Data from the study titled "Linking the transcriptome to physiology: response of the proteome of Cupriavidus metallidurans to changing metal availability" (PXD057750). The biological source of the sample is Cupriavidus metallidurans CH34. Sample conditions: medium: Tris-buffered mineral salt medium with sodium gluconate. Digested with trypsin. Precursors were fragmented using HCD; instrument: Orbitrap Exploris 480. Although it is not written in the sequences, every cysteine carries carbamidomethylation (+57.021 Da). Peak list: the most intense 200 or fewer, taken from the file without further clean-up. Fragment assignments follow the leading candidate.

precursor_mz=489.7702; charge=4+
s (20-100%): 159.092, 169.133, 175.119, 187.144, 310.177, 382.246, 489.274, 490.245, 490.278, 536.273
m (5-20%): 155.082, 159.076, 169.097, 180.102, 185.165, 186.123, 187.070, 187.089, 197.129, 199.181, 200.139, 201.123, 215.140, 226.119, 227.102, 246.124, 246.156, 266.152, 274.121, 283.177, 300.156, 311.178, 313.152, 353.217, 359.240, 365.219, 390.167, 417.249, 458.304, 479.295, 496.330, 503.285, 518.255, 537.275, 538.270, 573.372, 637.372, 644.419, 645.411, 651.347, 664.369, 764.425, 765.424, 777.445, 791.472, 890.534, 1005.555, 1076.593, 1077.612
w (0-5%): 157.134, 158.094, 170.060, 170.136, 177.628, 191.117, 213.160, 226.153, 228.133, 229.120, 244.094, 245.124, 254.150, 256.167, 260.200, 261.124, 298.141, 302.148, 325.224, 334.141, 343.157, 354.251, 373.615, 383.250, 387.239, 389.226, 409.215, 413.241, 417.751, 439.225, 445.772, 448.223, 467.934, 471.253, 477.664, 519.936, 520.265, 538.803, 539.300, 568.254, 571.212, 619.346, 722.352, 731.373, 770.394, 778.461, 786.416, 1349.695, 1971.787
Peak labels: 310.177 = y2; 439.225 = y3; 536.273 = y4; 664.369 = y5; 777.445 = y6; 389.226 = y6²⁺; 890.534 = y7; 445.772 = y7²⁺; 1005.555 = y8; 503.285 = y8²⁺; 1076.593 = y9; 538.803 = y9²⁺; 1349.695 = y11; 186.123 = b2; 283.177 = b3; 382.246 = b4; 479.295 = b5; 518.255 = y4-H2O; 169.097 = b2-NH3; 266.152 = b3-NH3; 365.219 = b4-NH3; 354.251 = a4; 300.156 = internal-ADL; 313.152 = internal-PQS; 325.224 = internal-KPV; 390.167 = internal-PEY; 413.241 = internal-ADLL; 159.092 = immonium W; 311.178 = y2 isotope; 383.250 = b4 isotope; 537.275 = y4 isotope; 539.300 = y9²⁺ isotope
What it could be:
- GKPVPQSWADLLKPEYK (confidence 0.99)
Calculated monoisotopic mass: 1955.0516 Da; Error: +0.0 ppm; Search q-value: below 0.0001; Measured neutral mass: 1955.052 Da; Order taken from the database: G1-K2, S7-W8, Y16-K17